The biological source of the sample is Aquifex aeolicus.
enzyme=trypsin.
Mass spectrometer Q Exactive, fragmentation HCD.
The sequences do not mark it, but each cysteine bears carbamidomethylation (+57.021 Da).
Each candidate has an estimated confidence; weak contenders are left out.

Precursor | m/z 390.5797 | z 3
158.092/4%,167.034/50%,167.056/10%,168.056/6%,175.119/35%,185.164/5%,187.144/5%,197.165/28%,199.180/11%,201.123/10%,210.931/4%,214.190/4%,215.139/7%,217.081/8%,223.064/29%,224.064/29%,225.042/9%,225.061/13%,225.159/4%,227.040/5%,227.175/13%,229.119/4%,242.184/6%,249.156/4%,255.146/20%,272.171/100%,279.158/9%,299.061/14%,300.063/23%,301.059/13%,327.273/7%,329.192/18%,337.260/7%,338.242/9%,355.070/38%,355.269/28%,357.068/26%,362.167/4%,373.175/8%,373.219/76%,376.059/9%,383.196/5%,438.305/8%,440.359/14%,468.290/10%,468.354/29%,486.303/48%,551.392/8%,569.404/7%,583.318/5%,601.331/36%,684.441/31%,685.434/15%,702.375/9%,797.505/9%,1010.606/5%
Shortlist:
  KILITDLTPR, confident
Mods: none
Molecular formula: C53H96N14O15
Theoretical neutral mass: 1168.7180 Da
Error: -0.6 ppm
Share of listed intensity explained: 59%
Bond coverage: 8 of 9
From protein: Pyruvate carboxylase c-terminal domain (pycA, O67484)
Position in protein: 26-35
Organism: Aquifex aeolicus
Residues whose order the peaks leave open: K1-I2
Annotation:
- y1-NH3, 158.092
- y1, 175.119
- int IT-CO, 187.144
- int IL-CO, 199.180
- int DL-CO, 201.123
- a2, 214.190
- int IT, 215.139
- int TD, 217.081
- b2-NH3, 225.159
- int IL, 227.175
- int DL, 229.119
- b2, 242.184
- y2-NH3, 255.146
- y2, 272.171
- a3, 327.273
- b3-H2O, 337.260
- b3-NH3, 338.242
- b3, 355.269
- y3, 373.219
- a4, 440.359
- y4-H2O, 468.290
- b4, 468.354
- y4, 486.303
- b5-H2O, 551.392
- b5, 569.404
- y5-H2O, 583.318
- y5, 601.331
- b6, 684.441
- y6, 702.375
- b7, 797.505